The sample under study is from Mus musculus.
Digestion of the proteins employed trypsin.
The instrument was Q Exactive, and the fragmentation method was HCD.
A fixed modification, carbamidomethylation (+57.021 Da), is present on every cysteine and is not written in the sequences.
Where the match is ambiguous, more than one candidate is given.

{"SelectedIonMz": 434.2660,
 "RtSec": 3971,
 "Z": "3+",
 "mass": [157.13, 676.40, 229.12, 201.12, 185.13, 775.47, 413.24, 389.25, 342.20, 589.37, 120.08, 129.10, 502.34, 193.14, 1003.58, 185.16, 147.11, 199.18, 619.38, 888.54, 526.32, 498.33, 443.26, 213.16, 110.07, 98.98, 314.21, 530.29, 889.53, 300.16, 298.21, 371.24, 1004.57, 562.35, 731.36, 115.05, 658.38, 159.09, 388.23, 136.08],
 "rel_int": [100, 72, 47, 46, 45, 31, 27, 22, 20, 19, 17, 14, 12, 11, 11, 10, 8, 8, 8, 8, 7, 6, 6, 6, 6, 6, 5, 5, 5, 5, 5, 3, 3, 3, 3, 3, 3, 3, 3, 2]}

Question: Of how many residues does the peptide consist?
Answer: 11 residues.

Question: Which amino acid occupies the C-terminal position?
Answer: Lysine (K)

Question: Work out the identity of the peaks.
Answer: 147.11 y1 | 389.25 y2 | 502.34 y3 | 589.37 y4 | 676.40 y5 | 775.47 y6 | 388.23 y6²⁺ | 888.54 y7 | 1003.58 y8 | 185.13 b2 | 298.21 b3 | 413.24 b4 | 526.32 b5 | 129.10 y1-H2O | 371.24 y2-H2O | 658.38 y5-H2O | 157.13 a2 | 498.33 a5 | 185.16 internal-IV-CO | 201.12 internal-SL | 213.16 internal-IV | 229.12 internal-ID | 342.20 internal-LID | 443.26 internal-SLK[GG] | 530.29 internal-SSLK[GG]

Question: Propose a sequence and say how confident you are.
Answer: ALIDIVSSLK[GG]K (confidence 99%)

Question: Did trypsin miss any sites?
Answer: No.

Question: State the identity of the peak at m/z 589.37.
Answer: Peak m/z 589.37 -> y4: the last 4 residues (SLKK), charge 1+.

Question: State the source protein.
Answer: Acyl-CoA 6-desaturase (Fads2, Q9Z0R9), residues 422 to 432.